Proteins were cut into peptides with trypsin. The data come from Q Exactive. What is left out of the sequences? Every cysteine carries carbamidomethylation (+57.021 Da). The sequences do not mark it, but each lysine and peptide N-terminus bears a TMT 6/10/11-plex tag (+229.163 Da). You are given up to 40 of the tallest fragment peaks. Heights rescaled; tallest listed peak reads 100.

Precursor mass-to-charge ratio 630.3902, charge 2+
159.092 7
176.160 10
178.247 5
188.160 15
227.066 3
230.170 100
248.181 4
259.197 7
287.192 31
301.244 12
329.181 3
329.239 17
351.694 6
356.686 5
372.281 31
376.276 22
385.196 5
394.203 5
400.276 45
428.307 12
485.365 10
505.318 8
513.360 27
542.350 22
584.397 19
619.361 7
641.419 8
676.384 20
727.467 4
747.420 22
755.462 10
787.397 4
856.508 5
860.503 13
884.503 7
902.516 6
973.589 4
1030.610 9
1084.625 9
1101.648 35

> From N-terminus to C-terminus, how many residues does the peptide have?
Number of residues: 8.

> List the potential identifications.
{"GLLAGNEK": "99%"}

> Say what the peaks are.
230.17: cleaved tag | 259.20: a1 | 287.19: b1 | 372.28: a2 | 376.28: y1 | 400.28: b2 | 485.37: a3 | 505.32: y2 | 513.36: b3 | 584.40: b4 | 619.36: y3 | 641.42: b5 | 676.38: y4 | 727.47: a6 | 747.42: y5 | 755.46: b6 | 856.51: a7 | 860.50: y6 | 884.50: b7 | 973.59: y7

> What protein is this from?
Keratin, type I cytoskeletal 19 (KRT19, P08727), residues 74 to 81.

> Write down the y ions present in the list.
y1, y2, y3, y4, y5, y6 and y7.

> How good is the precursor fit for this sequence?
m/z (calc) = 630.3898; error = +0.6 ppm.

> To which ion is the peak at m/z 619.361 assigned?
m/z 619.361, ion y3, the last 3 residues (NEK), charge 1+.